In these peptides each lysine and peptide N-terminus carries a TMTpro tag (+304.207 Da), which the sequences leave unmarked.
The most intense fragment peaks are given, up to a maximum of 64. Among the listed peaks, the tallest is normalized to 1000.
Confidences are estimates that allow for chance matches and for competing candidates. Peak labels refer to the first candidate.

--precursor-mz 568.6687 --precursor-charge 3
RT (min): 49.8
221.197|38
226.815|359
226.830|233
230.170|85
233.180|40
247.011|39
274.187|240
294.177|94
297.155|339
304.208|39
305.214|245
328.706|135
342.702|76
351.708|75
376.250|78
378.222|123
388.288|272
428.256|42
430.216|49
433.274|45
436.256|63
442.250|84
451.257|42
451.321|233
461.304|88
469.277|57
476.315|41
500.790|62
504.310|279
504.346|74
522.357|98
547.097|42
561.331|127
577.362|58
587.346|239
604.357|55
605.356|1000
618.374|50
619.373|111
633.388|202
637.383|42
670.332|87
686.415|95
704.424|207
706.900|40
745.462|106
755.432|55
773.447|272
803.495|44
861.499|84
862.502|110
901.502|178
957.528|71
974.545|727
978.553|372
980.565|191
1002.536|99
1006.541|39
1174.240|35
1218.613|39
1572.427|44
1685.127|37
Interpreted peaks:
451.321  y1
522.357  y2
633.388  y3
704.424  y4
803.495  y5
376.250  b1
433.274  b2
504.310  b3
605.356  b4
773.447  b6
901.502  b7
504.346  y2-H2O
686.415  y4-H2O
587.346  b4-H2O
755.432  b6-H2O
476.315  a3
577.362  a4
297.155  PAQ internal
305.214  tag ion
Suggested sequence: AGATPAQVAE[Dehydrated]AK
Confidence in the match: 90%
PTMs: dehydration on E10; Molecular formula: C63[13C]14H128N16[15N]4O22; Mass error: -1.2 ppm; Matched intensity: 44%; Protein match: peptidylprolyl isomerase (ppiD, Q6MRQ5); Neutral mass: 1702.984 Da; Order taken from the database: P5-A6

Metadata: The protease here was trypsin. The data come from Orbitrap Fusion Lumos.